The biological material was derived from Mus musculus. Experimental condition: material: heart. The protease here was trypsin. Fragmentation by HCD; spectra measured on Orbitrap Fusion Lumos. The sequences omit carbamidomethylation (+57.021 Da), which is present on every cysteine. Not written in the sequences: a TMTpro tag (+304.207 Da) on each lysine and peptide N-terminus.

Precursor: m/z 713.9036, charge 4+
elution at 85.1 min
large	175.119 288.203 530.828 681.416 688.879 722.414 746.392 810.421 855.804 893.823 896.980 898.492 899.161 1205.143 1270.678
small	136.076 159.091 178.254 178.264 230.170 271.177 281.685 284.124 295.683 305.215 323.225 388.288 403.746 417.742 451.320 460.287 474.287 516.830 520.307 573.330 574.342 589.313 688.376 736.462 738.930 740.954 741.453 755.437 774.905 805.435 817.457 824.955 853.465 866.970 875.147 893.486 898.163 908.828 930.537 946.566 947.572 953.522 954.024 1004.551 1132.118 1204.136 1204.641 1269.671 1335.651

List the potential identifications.
REPFLLSGGDDGALKVWDLR
Confidence: confident

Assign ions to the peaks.
159.091 imm(W) | 175.119 y1 | 271.177 y2-NH3 | 288.203 y2 | 295.683 b2^2 | 305.215 cleaved tag | 417.742 b4^2 | 474.287 b5^2 | 530.828 b6^2 | 573.330 b2-NH3 | 574.342 b7^2 | 589.313 y4 | 681.416 y9^2 | 688.376 y5 | 688.879 b10^2 | 722.414 b15^3 | 738.930 y10^2 | 746.392 b11^2 | 755.437 b16^3 | 774.905 b12^2 | 810.421 b13^2 | 817.457 b17^3 | 824.955 y12^2 | 853.465 y13^2 | 855.804 b18^3 | 866.970 b14^2 | 896.980 y14^2 | 930.537 b5-NH3 | 947.572 b5 | 953.522 y15^2 | 954.024 y15^2 iso1 | 1132.118 y18^2

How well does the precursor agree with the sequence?
Error +0.4 ppm vs. calculated m/z 713.9033.

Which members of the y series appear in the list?
y1, y2, y4, y5, y9, y10, y12, y13, y14, y15 and y18.